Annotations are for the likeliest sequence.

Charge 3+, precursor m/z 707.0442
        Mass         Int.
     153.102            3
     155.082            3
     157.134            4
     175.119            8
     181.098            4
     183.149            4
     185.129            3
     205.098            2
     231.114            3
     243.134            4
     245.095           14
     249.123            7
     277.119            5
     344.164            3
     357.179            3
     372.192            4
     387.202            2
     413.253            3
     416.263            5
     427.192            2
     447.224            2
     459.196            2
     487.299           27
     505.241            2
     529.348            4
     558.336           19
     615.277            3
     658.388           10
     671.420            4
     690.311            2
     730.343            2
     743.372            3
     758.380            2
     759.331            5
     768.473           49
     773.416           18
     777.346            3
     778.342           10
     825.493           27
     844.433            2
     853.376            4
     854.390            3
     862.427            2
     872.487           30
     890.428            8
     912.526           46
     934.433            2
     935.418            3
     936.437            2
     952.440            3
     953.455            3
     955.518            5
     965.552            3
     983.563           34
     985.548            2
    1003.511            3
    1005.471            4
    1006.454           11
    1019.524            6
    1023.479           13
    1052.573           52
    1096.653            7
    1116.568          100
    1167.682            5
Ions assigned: 175.119 -> y1 +R, 487.299 -> y5, 558.336 -> y6 +A, 671.420 -> y7 +L, 768.473 -> y8 +P, 825.493 -> y9 +G, 413.253 -> y9++, 912.526 -> y10 +S, 983.563 -> y11 +A, 1096.653 -> y12 +I, 1167.682 -> y13 +A, 277.119 -> b2 +EF, 853.376 -> b7, 952.440 -> b8 +V, 1023.479 -> b9 +A, 965.552 -> y11-H2O, 372.192 -> b3-H2O, 615.277 -> b5-H2O, 778.342 -> b6-H2O, 934.433 -> b8-H2O, 935.418 -> b8-NH3, 1005.471 -> b9-H2O, 1006.454 -> b9-NH3, 249.123 -> a2, 155.082 -> internal GP, 157.134 -> internal AI-CO, 185.129 -> internal AI, 243.134 -> internal LE, 357.179 -> internal LEN
Ranked matches: {"EFLENYGVAIASGPLAGLAAR": 0.99}
PTMs: none
Mass error: -0.1 ppm
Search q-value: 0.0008
Source protein: Thiol peroxidase (tpx, P57668)
Species: Pseudomonas aeruginosa

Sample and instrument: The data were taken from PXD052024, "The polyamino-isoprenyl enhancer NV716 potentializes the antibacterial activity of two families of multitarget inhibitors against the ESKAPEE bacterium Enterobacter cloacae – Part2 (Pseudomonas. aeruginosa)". Taxonomy: Pseudomonas aeruginosa BWHPSA046. Sample details: strain: PAO1; material: total cell lysate; extract: streptavidin enrichment of desthiobiotin-clicked proteins. Peptides were produced with trypsin as the protease. The instrument in this experiment was Q Exactive Plus. These are deconvoluted peaks, so an ion of higher charge, the precursor included, can appear at its 1+ m/z.